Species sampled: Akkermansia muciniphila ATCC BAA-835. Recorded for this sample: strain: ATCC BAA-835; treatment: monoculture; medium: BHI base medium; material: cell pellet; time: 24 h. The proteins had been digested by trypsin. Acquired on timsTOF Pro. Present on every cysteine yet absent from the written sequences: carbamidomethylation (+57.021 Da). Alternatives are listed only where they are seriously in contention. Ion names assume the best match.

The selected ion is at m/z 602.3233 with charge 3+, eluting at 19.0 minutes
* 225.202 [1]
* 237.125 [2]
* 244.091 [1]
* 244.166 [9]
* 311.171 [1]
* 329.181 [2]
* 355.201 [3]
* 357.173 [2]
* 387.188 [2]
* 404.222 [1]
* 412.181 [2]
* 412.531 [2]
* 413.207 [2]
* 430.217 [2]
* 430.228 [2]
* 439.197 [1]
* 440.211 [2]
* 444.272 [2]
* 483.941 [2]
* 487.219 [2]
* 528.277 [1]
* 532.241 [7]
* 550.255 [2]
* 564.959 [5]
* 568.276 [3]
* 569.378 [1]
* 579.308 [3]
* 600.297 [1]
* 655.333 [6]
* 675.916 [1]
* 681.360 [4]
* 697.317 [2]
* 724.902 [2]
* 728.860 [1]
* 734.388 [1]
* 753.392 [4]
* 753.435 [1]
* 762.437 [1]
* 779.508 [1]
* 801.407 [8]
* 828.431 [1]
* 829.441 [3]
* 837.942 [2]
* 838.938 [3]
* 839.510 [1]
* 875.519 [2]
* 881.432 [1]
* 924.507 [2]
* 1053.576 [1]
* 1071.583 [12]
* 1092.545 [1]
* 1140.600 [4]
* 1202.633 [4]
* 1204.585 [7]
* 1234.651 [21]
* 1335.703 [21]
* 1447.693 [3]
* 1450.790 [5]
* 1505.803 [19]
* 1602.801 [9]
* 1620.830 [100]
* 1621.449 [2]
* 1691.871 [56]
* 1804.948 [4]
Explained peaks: 244.09 [int. AN[Deamidated]G]; 244.17 [y2]; 329.18 [a4]; 355.20 [y3-H2O]; 357.17 [b4]; 387.19 [int. N[Deamidated]GLT]; 412.18 [int. TYF]; 655.33 [y6]; 681.36 [b12 2+]; 724.90 [y12 2+]; 753.39 [y13 2+]; 837.94 [y15-NH3 2+]; 881.43 [b8]; 924.51 [y8]; 1053.58 [y9-H2O]; 1071.58 [y9]; 1234.65 [y10]; 1335.70 [y11]; 1505.80 [y13]; 1602.80 [y14-H2O]; 1620.83 [y14]; 1691.87 [y15]; 1804.95 [parent]
Proposed peptide: LAN[Deamidated]GLTYFIRPNAEPK
Confidence: probable, 95%
Could also be: none close
PTMs: deamidation on N3
Calculated mass: 1803.9519 Da
Mass error: -2.1 ppm
Matched intensity: 74%
Protein: Peptidase M16 domain protein (Amuc_0576, B2UPD6)
Neutral mass: 1803.948 Da